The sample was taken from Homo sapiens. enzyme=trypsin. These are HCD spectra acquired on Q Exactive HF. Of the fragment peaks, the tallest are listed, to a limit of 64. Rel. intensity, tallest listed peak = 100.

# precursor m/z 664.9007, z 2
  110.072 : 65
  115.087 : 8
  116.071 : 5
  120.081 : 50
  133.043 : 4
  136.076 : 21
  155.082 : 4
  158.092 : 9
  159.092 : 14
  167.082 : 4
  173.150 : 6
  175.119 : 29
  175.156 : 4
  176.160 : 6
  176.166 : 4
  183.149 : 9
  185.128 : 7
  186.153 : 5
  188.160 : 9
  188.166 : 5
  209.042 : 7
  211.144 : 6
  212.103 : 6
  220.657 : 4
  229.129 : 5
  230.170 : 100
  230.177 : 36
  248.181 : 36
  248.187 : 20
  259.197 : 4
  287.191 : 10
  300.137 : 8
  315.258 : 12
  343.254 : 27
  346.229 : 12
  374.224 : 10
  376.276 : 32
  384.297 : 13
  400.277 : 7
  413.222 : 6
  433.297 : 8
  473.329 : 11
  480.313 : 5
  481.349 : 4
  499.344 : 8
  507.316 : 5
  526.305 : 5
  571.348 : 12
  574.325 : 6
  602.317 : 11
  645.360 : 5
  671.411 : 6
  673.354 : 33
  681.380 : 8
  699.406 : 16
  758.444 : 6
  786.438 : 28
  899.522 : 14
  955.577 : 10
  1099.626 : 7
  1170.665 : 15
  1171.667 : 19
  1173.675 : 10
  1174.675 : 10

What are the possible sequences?
(+229.16)-GSPMALLLAAR (0.99)

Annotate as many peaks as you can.
158.092 y1-NH3+, 175.119 y1+, 229.129 y2-NH3+, 230.170 whole tag, 259.197 a1+, 287.191 b1+, 346.229 a2+, 374.224 b2+, 574.325 a4+, 602.317 b4+, 645.360 a5+, 673.354 b5+, 758.444 a6+, 786.438 b6+, 899.522 b7+, 955.577 y9+

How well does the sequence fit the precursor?
The calculated value is m/z 664.8997, and the resulting error is +1.5 ppm.

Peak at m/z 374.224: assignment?
The peak at m/z 374.224 belongs to b2+, i.e. the first 2 residues (GS), charge 1+.